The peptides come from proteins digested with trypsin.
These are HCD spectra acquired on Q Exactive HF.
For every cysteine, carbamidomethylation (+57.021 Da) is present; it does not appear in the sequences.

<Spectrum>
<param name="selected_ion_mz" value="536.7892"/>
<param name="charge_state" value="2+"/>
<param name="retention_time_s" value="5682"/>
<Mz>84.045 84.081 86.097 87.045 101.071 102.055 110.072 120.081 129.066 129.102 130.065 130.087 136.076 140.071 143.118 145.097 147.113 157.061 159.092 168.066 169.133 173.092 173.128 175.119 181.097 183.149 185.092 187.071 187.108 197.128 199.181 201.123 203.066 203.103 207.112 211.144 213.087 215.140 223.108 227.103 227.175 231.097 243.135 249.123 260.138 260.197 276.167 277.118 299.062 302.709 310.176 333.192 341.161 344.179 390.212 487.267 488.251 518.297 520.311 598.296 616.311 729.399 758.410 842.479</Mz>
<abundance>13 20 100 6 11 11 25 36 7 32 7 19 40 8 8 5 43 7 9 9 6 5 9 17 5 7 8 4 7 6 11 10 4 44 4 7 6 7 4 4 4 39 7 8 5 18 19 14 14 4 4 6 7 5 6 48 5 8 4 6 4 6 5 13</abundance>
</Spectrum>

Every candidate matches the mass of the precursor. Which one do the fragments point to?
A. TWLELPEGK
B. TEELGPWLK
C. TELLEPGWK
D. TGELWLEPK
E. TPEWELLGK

Choice C, TELLEPGWK.

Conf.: 0.99
Interpreted peaks: 147.11: y1; 333.19: y2; 390.21: y3; 487.27: y4; 616.31: y5; 729.40: y6; 842.48: y7; 231.10: b2; 344.18: b3; 129.10: y1-H2O; 130.09: y1-NH3; 598.30: y5-H2O; 213.09: b2-H2O; 203.10: a2; 199.18: int LL-CO; 215.14: int EL-CO; 227.10: int EP; 227.18: int LL; 243.14: int EL; 341.16: int PGW; 84.05: E-H2O immonium; 84.08: K-NH3 immonium; 86.10: L/I immonium; 102.06: E immonium; 159.09: W immonium